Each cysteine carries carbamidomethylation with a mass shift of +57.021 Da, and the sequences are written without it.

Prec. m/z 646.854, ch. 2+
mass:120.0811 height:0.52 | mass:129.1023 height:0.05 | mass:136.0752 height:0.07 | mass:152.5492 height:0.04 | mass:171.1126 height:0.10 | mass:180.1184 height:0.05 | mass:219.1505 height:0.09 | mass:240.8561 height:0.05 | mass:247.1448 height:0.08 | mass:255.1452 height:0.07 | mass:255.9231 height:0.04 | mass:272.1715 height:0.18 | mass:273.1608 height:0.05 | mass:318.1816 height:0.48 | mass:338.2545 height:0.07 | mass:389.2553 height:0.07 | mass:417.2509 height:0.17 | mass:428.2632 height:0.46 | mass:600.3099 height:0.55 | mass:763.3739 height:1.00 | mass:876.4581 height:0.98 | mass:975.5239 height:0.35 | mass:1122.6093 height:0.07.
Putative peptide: GIFVLYGDGVPR
How sure: high
Mods: none; Chemical formula: C61H93N15O16; Theoretical neutral mass: 1291.6925 Da; Share of listed intensity explained: 92%; Cleavages seen: 7 of 11; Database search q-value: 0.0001; Order not shown by the fragments: G1-I2, G7-D8, G9-V10, P11-R12
Peaks accounted for:
272.1715,y2 +PR
428.2632,y4 +GV
600.3099,y6 +GD
763.3739,y7 +Y
876.4581,y8 +L
975.5239,y9 +V
171.1126,b2 +GI
318.1816,b3 +F
417.2509,b4 +V
255.1452,y2-17
389.2553,a4
219.1505,int. FV-28
247.1448,int. FV
120.0811,immonium F
136.0752,immonium Y

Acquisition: The study covers Spodoptera frugiperda and Trichoplusia ni. Sample details: strain: High Five; material: cells; extract: tryptic peptides, high pH reversed-phase prefractionated; method: MaxQuant Andromeda peak list, HCD FTMS. Protein cleavage by trypsin. The software merged each recognised isotope cluster into one peak at charge 1.